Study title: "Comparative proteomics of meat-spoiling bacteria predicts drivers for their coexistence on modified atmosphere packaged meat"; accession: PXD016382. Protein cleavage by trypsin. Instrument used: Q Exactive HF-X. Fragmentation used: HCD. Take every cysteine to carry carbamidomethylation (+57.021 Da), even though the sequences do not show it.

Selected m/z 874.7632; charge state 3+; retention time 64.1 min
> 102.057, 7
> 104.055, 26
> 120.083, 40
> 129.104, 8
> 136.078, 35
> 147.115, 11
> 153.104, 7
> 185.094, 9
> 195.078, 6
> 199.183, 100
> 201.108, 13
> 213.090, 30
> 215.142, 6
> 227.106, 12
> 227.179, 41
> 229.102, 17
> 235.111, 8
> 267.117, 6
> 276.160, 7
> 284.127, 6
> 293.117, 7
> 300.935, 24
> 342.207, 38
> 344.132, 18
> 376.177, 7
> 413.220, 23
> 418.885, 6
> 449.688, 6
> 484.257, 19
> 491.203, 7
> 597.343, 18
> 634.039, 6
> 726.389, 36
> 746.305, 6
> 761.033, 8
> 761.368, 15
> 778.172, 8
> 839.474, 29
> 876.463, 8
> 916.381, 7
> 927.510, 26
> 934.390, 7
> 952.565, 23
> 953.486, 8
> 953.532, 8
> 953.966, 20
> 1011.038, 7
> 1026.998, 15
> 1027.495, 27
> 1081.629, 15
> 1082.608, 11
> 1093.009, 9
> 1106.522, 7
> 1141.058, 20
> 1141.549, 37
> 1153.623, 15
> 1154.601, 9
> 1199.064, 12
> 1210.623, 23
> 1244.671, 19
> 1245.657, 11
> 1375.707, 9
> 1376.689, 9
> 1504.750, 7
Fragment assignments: 102.06 E immonium; 104.06 M immonium; 120.08 F immonium; 129.10 y1-H2O; 136.08 Y immonium; 147.12 y1; 185.09 internal DP-CO; 199.18 a2; 201.11 internal PM-CO; 213.09 internal DP; 227.18 b2; 229.10 internal PM; 276.16 y2; 293.12 internal YE; 342.21 b3; 344.13 internal DPM; 376.18 internal PMF; 413.22 y3; 484.26 y4; 491.20 internal DPMF; 597.34 y5; 726.39 y6; 761.03 y19(3+); 761.37 y19(3+) isotope; 839.47 y7; 952.57 y8; 1027.00 y17(2+); 1027.50 y17(2+) isotope; 1244.67 y10; 1375.71 y11; 1504.75 y12
Proposed peptide: LIDPMFGTNEEMYELIELAHEK
Certainty: almost certain, 99%
Not ruled out: none in contention
Modifications: none
Chemical formula: C117H180N26O38S2
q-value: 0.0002
Residues the ladder does not order: P4-M5, F6-E10, Y13-E14